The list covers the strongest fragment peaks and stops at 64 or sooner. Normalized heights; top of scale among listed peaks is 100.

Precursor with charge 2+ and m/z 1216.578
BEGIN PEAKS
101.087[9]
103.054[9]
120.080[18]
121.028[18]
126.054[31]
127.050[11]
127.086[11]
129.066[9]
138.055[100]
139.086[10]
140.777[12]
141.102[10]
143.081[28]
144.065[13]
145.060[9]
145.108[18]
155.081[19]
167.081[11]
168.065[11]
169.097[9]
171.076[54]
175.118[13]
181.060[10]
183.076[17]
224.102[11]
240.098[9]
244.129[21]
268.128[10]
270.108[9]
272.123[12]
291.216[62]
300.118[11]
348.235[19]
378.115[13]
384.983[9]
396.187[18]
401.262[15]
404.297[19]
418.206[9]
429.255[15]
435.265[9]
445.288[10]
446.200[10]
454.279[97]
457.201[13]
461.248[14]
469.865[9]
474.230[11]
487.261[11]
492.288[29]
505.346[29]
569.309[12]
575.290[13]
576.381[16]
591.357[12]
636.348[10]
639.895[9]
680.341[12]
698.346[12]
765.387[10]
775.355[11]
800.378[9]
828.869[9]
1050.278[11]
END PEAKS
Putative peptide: [iTRAQ4plex]-TSQNSELNNM[Oxidation]QDLVEDYK[iTRAQ4plex]
Confidence: 0.90
Alternative assignments: none
Mods: an iTRAQ 4-plex tag on the N-terminus, oxidation on M10 and an iTRAQ 4-plex tag on K18
Chemical formula: C95[13C]6H162N26[15N]2O39S
Monoisotopic mass: 2431.1417 Da
Taxon: Homo sapiens
Residues the ladder does not order: T1-Q3, S5-V14
Peak labels: 145.108: cleaved tag, 291.216: y1, 454.279: y2, 461.248: b3, 569.309: y3, 575.290: b4, 680.341: y4-H2O, 698.346: y4

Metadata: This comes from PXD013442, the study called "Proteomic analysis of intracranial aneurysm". Sample source (organism): Homo sapiens. Experimental condition: material: brain vessel tissue; groups in itraq mix: control and three intracranial aneurysm subgroups (pooled). Proteins were cut into peptides with trypsin. Precursors were fragmented using HCD; instrument: LTQ Orbitrap.